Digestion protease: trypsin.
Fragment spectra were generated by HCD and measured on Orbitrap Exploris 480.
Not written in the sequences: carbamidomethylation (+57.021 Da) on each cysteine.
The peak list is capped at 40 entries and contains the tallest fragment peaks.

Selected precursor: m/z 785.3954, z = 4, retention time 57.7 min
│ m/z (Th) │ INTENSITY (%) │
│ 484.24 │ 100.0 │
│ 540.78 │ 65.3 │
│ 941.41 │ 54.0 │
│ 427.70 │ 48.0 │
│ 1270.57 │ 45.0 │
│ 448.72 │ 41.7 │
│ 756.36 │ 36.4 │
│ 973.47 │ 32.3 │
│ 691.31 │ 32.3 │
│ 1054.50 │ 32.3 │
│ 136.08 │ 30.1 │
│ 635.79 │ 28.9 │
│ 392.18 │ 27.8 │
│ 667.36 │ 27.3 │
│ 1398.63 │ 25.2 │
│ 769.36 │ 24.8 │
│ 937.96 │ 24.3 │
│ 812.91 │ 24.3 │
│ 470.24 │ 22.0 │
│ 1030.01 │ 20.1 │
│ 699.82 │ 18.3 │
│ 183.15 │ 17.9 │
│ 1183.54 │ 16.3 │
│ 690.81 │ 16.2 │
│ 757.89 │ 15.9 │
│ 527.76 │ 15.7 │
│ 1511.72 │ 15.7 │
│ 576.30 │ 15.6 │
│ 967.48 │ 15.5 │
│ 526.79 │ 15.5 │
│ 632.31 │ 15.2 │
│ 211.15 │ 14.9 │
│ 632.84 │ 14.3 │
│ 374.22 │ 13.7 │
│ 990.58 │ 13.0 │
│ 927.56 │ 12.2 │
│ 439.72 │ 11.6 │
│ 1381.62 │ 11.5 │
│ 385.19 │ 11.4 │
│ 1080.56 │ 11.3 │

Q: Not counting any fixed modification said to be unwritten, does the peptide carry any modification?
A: No modification to report.

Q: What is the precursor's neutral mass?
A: Result 3137.552 Da; calc: (m/z − 1.00728) × 4.

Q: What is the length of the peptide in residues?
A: Peptide length = 29 residues.

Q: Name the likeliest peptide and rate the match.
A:
1) LPCSTVTHALLASYLLQSELGDHEEGAAR (very strong, 99%)

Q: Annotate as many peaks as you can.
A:
484.24 b9(2+)
540.78 b10(2+)
941.41 y9
1270.57 y12
448.72 b8(2+)
756.36 y14(2+)
973.47 y18(2+)
691.31 y13-17(2+)
1054.50 y10
136.08 imm. Y
635.79 y12(2+)
667.36 b13-18(2+)
1398.63 y13
769.36 y7
937.96 y17(2+)
812.91 y15(2+)
1030.01 y19(2+)
699.82 y13(2+)
183.15 a2
1183.54 y11
690.81 y13-18(2+)
757.89 b14(2+)
527.76 y10(2+)
1511.72 y14
967.48 b9
632.31 y6
211.15 b2
632.84 b12(2+)
374.22 y4
439.72 b8-18(2+)
385.19 y7(2+)
1080.56 b10

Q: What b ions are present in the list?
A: b2, b8, b9, b10, b12 and b14.

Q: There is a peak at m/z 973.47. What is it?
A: The signal at m/z 973.47 corresponds to y18(2+), namely the last 18 residues (ASYLLQSELGDHEEGAAR), charge 2+.